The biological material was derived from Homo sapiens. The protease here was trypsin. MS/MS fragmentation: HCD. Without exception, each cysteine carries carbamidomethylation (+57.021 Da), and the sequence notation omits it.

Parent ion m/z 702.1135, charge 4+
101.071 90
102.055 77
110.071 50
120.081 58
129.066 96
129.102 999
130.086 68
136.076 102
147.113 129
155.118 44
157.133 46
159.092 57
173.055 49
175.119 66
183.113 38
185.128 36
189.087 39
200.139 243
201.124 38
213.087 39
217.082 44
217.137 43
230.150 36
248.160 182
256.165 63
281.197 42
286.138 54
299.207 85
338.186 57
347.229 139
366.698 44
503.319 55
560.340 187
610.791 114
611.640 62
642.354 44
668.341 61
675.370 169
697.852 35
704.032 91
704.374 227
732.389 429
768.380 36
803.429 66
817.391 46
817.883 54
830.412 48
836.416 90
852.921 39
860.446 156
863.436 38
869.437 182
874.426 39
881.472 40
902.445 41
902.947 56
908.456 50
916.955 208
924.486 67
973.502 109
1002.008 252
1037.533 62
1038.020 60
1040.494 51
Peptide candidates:
- AKVGELKDDDFERISELGAGN[+0.9840]GGVVTK | 0.99
Elemental formula: C120H197N33O44 | Calculated monoisotopic mass: 2804.4192 Da | Bonds covered: 13 of 26 | Source protein: Dual specificity mitogen-activated protein kinase kinase 2 (MAP2K2, P36507) | Order not shown by the fragments: A1-K2, G4-K7, D8-E16, G23-V24
Annotation:
y1 147.113
y2 248.160
y3 347.229
y5 503.319
y6 560.340
y7 675.370
y7^2+ 338.186
y8 732.389
y8^2+ 366.698
y9 803.429
y10 860.446
y20^2+ 1040.494
y24^3+ 836.416
y25^3+ 869.437
b2 200.139
b3 299.207
b16^2+ 916.955
b16^3+ 611.640
b17^2+ 973.502
b18^2+ 1002.008
b18^3+ 668.341
b19^2+ 1037.533
b22^3+ 768.380
y1-18 129.102
y1-17 130.086
y2-18 230.150
b2-17 183.113
b3-18 281.197
p-17^4+ 697.852
int GA-28 101.071
int GA 129.066
int GN[+0.9840] 173.055
int SE-28 189.087
int IS 201.124
int SE 217.082
int GVV 256.165
int VGE 286.138
Imm-E 102.055
Imm-F 120.081